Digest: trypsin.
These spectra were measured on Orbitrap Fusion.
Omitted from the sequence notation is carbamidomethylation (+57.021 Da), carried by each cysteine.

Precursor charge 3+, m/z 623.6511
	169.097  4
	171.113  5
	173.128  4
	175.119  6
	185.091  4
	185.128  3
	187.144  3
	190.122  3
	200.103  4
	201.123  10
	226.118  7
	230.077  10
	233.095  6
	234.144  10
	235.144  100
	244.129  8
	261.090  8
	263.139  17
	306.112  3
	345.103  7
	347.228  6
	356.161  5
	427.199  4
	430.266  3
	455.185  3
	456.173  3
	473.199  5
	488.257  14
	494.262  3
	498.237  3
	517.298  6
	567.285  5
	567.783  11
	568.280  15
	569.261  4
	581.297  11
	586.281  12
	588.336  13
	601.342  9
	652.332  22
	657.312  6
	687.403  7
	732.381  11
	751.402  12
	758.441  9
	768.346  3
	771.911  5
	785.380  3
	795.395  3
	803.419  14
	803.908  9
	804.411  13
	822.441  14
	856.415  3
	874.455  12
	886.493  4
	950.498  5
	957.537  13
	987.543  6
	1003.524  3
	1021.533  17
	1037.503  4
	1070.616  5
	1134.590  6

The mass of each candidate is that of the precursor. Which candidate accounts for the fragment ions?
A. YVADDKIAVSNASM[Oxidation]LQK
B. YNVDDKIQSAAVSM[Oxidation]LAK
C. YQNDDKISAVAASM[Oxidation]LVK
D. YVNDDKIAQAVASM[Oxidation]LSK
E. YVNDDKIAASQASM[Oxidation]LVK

D. How many b and y ions does each candidate match? 3 for A, 2 for B, 2 for C, 11 for D and 4 for E.

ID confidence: 99%
Assignments: 235.14 -> a2+; 652.33 -> y6+; 263.14 -> b2+; 1021.53 -> y10+; 822.44 -> y8+; 588.34 -> y6-CH4SO+; 804.41 -> y15++ isotope; 957.54 -> y10-CH4SO+; 751.40 -> y7+; 581.30 -> y5+; 234.14 -> y2+; 201.12 -> int(LS); 230.08 -> int(ND); 758.44 -> y8-CH4SO+; 803.91 -> y15++; 244.13 -> int(DK); 345.10 -> int(NDD); 687.40 -> y7-CH4SO+; 517.30 -> y5-CH4SO+; 347.23 -> y3+; 950.50 -> y9+; 473.20 -> int(NDDK); 771.91 -> y15-CH4SO++; 1070.62 -> y11-CH4SO+; 171.11 -> int(AV); 886.49 -> y9-CH4SO+; 173.13 -> int(LS-CO); 200.10 -> int(AQ); 1003.52 -> y10-H2O+; 306.11 -> int(ASM[Oxidation]); 795.40 -> y15-NH3++; 430.27 -> y4-CH4SO+; 185.13 -> int(IA); 494.26 -> y4+
Apparently also in the isolation window: EMLAAMLGAQGR [z=2] - 175.12 -> y1+; 261.09 -> b2+; 488.26 -> y5+; 601.34 -> y6+; 732.38 -> y7+; 803.42 -> y8+; 874.46 -> y9+; 987.54 -> y10+